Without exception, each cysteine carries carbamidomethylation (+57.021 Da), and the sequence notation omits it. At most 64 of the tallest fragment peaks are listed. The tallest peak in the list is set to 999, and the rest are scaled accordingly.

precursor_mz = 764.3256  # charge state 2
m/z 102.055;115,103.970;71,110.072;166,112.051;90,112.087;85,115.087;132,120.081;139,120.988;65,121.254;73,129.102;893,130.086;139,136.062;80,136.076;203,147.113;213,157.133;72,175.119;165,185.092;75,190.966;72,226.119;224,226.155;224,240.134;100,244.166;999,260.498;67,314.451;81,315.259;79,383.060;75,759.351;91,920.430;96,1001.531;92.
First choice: none found
Measured neutral mass: 1526.637 Da

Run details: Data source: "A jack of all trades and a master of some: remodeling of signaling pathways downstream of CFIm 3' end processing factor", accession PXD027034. Derived from Homo sapiens. Which instrument? Q Exactive HF.